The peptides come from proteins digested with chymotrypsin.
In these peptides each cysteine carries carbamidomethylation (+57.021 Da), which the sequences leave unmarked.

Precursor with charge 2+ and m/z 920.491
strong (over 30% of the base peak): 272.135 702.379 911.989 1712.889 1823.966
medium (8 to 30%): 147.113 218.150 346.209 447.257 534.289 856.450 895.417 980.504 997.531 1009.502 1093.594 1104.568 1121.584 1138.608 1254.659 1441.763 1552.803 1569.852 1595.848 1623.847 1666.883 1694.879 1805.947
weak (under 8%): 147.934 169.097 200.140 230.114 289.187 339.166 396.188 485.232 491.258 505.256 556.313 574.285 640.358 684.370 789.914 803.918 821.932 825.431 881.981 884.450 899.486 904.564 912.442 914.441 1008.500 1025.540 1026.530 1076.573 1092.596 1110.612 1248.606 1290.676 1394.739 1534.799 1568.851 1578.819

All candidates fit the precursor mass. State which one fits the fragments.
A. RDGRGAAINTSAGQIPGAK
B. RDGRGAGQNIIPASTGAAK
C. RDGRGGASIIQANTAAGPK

Result: B, RDGRGAGQNIIPASTGAAK.

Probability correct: 99%
Fragment ions:
b2: 272.14
y8: 702.38
b11-NH3: 1121.58
b9-NH3: 895.42
y2: 218.15
b11: 1138.61
y1: 147.11
y4: 346.21
y6: 534.29
y5: 447.26
b10-NH3: 1008.50
internal TGA: 230.11
y3: 289.19
b9: 912.44
y2-H2O: 200.14
a11: 1110.61
internal PASTGA: 485.23
y8-H2O: 684.37
y17: 1568.85
a9: 884.45